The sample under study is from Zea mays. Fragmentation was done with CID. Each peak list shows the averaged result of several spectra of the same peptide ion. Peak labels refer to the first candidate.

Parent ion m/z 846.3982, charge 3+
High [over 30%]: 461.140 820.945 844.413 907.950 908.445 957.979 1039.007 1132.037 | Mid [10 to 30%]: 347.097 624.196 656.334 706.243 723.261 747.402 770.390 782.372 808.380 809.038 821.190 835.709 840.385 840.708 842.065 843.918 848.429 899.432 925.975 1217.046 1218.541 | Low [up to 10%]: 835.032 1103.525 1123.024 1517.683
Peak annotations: 1132.037 y19++ | 1039.007 y17++ | 908.445 y15++ M+1 | 907.950 y15++ | 461.140 b4 | 844.413 y14++ M+1 | 808.380 y20+++ | 624.196 b5 | 706.243 b6-NH3 | 843.918 y14++ | 770.390 y13++ | 840.708 p-NH3+++ | 747.402 y6 | 723.261 b6 | 656.334 y11++ | 840.385 p-H2O+++ | 347.097 internal-C[Carbamidomethyl]GE | 899.432 y15-NH3++ | 1103.525 y18++ | 1123.024 y19-H2O++
Peptide call: NC[Carbamidomethyl]GEYVQFEVAEQHVLQEMVK (0.90)
Calculated monoisotopic mass: 2536.1726 Da; Backbone bonds with an ion: 10 of 20; Stretches of unproven order: E9-V10, A11-V15, L16-K21